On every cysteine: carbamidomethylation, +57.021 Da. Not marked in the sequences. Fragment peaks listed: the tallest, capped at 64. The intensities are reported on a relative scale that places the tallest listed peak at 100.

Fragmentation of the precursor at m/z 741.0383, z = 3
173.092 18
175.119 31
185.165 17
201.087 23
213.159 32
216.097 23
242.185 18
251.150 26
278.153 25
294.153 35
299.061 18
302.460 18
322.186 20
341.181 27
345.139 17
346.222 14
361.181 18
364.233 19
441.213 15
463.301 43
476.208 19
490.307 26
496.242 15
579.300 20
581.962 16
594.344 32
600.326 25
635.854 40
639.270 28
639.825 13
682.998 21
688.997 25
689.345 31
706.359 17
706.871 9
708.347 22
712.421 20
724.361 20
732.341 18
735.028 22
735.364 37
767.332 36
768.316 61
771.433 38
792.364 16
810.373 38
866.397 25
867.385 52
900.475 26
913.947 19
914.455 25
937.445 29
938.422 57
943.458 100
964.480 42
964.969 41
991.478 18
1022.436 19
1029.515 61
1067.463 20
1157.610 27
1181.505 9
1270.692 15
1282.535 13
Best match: VGHTETGQPDKKPEIYYMK (fairly confident)
Calculated mass: 2220.0885 Da
Precursor error: +2.1 ppm
Bonds covered: 7 of 18
Fragment matches: 278.153: y2 +MK, 441.213: y3 +Y, 943.458: y7, 600.326: y9^2 +KK, 706.359: y11^2 +PD, 913.947: y15^2, 964.480: y16^2 +T, 294.153: b3 +VGH, 810.373: b8, 1022.436: b10 +PD, 639.825: b12^2 +KK, 792.364: b8-18, 735.028: p-18^3, 735.364: p-17^3, 341.181: internal PDK, 914.455: y15^2 M+1

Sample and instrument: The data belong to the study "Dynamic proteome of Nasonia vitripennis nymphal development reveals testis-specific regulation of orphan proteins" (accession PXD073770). The sample analysed here came from Nasonia vitripennis. The sample was digested using trypsin. The data come from Q Exactive HF.